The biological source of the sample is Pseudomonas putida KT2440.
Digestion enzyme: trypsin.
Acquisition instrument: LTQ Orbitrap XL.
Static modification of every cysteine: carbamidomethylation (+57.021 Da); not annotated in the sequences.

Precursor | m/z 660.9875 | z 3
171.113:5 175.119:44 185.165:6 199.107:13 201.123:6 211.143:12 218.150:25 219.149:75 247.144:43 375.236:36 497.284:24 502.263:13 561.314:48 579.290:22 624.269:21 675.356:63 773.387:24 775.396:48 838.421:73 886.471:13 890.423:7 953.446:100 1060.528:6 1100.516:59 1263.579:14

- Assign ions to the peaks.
  - y1, 175.119
- y3, 375.236
- y4, 561.314
- y5, 675.356
- y6, 838.421
- y7, 953.446
- y8, 1100.516
- y9, 1263.579
- b2, 247.144
- b5-18, 502.263
- a2, 219.149
- int(TP-28), 171.113
- int(TP), 199.107
- int(TV), 201.123
- int(PTYFD), 624.269

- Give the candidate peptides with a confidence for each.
  VFATTPTYFDYNWTVR (99%)

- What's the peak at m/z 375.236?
  mz=375.236; ion=y3; description=the last 3 residues (TVR), charge 1+

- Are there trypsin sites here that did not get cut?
  No, none.